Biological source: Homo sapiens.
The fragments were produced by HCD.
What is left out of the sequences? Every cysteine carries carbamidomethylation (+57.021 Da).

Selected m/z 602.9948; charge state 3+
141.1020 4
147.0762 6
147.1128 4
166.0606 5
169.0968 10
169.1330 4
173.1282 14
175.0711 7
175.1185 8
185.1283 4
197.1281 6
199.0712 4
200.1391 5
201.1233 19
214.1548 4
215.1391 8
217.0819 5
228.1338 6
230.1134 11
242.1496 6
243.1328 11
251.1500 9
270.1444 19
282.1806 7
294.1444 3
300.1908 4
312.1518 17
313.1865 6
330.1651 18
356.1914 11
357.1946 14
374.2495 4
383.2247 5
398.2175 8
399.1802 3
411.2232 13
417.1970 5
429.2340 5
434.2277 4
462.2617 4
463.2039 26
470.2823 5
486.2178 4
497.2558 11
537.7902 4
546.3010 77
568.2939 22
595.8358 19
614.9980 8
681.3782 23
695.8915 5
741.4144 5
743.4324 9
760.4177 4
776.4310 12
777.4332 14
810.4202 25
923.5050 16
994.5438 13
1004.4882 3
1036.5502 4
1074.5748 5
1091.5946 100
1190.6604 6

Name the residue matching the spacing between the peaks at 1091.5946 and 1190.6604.
They sit 99.0658 apart, and that matches valine (V) (residue mass 99.0684).

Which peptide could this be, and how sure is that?
1. SSIQ[Deamidated]SIVPALEIANAHR - 0.99

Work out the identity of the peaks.
175.1185 is y1 | 497.2558 is y4 | 568.2939 is y5 | 681.3782 is y6 | 810.4202 is y7 | 923.5050 is y8 | 994.5438 is y9 | 1091.5946 is y10 | 546.3010 is y10^2 | 1190.6604 is y11 | 595.8358 is y11^2 | 695.8915 is y13^2 | 760.4177 is y14^2 | 175.0711 is b2 | 417.1970 is b4 | 1074.5748 is y10-17 | 537.7902 is y10-17^2 | 270.1444 is b3-18 | 486.2178 is b5-18 | 147.0762 is a2 | 141.1020 is PA-28 internal | 169.0968 is PA internal | 169.1330 is VP-28 internal | 173.1282 is SI-28 internal | 185.1283 is AL internal | 197.1281 is VP internal | 199.0712 is Q[Deamidated]S-18 internal | 201.1233 is SI internal | 215.1391 is IQ[Deamidated]-28 internal | 217.0819 is Q[Deamidated]S internal | 243.1328 is IQ[Deamidated] internal | 282.1806 is PAL internal | 300.1908 is SIV internal | 330.1651 is SIQ[Deamidated] internal | 411.2232 is PALE internal | 429.2340 is Q[Deamidated]SIV internal

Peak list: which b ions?
b2 and b4.

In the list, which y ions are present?
y1, y4, y5, y6, y7, y8, y9, y10, y11, y13 and y14.